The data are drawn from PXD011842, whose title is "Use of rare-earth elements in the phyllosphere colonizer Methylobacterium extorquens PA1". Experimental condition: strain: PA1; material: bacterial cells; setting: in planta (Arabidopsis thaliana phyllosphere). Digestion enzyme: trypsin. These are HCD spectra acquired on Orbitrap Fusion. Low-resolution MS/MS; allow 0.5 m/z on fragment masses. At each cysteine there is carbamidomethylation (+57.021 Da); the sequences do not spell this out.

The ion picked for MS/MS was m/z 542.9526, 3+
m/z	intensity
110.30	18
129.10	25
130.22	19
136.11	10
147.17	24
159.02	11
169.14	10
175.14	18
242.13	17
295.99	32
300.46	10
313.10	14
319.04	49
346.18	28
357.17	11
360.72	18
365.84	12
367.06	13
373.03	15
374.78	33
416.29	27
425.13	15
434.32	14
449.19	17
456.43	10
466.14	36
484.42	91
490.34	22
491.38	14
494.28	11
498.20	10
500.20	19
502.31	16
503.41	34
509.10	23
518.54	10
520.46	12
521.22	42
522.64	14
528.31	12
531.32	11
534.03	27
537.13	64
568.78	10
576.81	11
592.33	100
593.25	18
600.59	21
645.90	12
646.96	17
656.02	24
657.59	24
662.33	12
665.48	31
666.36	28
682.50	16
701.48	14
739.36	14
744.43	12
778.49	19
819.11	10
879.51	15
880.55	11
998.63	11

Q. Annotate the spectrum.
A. imm. H at 110.30; y1-H2O at 129.10; imm. Y at 136.11; y1 at 147.17; b2 at 159.02; b3 at 295.99; b7-H2O 2+ at 365.84; b4 at 367.06; b7 2+ at 374.78; b8 2+ at 425.13; y5-H2O at 484.42; b5 at 498.20; y5 at 502.31; y9 2+ at 509.10; precursor-H2O 3+ at 537.13; b12 2+ at 656.02; y6 at 665.48; b13-H2O 2+ at 682.50; y7 at 778.49; y8 at 879.51; y8 isotope at 880.55

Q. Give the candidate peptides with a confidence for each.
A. TGHAMLHTLYGQAVK
Probability correct: 0.99

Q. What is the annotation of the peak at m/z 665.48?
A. The m/z 665.48 peak is y6, meaning the last 6 residues (YGQAVK), charge 1+.